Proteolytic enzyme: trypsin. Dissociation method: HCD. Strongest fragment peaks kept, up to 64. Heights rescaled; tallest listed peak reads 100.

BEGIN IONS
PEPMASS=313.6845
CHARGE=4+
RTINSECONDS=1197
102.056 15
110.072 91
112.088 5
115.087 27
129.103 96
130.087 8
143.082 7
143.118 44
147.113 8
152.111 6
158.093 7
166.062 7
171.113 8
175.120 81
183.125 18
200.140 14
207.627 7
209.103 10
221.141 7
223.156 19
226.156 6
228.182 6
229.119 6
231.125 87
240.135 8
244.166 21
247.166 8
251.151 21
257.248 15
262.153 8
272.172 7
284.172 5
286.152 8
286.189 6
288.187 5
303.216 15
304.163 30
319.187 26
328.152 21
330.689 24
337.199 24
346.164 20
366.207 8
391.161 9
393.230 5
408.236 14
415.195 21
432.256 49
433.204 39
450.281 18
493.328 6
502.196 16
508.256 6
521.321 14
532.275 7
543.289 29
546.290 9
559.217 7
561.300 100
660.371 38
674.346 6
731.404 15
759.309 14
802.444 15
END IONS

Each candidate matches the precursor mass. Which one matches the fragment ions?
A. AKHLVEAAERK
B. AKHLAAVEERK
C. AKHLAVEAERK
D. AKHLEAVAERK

Pick B, AKHLAAVEERK.

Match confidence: 99%
Marked peaks: 147.113: y1, 303.216: y2, 152.111: y2++, 432.256: y3, 561.300: y4, 660.371: y5, 330.689: y5++, 731.404: y6, 366.207: y6++, 802.444: y7, 200.140: b2, 337.199: b3, 450.281: b4, 521.321: b5, 129.103: y1-H2O, 130.087: y1-NH3, 286.189: y2-NH3, 207.627: y3-H2O++, 543.289: y4-H2O, 319.187: b3-H2O, 493.328: a5, 415.195: internal EER, 102.056: immonium E, 110.072: immonium H, 112.088: immonium R-NH3